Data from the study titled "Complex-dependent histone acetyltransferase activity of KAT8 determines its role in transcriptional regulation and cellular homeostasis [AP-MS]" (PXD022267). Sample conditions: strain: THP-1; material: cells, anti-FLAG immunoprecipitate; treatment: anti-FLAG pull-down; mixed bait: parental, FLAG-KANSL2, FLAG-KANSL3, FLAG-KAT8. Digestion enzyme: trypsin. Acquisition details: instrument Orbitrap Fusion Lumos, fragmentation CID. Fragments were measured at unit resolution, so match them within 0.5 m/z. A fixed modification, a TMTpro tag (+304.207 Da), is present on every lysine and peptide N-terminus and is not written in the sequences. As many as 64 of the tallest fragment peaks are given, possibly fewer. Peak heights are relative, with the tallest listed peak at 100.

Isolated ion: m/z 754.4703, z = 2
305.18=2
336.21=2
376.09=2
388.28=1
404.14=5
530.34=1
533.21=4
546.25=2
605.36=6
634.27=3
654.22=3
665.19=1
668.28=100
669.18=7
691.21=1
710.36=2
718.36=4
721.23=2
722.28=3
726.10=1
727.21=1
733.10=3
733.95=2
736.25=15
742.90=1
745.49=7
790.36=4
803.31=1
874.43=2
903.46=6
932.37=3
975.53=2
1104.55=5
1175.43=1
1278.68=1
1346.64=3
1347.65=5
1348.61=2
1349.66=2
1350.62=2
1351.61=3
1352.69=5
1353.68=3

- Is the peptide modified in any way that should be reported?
  Negative.

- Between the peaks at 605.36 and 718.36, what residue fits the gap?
  The spacing of 113.00 matches leucine or isoleucine (L/I), whose residue mass is 113.08.

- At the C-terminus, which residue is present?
  G = glycine.

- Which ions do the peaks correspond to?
  404.14 is b1, 533.21 is b2, 605.36 is y3, 634.27 is b3, 668.28 is b7²⁺, 718.36 is y4, 745.49 is precursor-H2O²⁺, 790.36 is b5, 874.43 is y6, 903.46 is b6, 975.53 is y7, 1104.55 is y8

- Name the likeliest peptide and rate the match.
    VETGVLKPG [near certain, 99%]

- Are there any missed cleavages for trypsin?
  None present.

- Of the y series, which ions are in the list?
  y3, y4, y6, y7 and y8.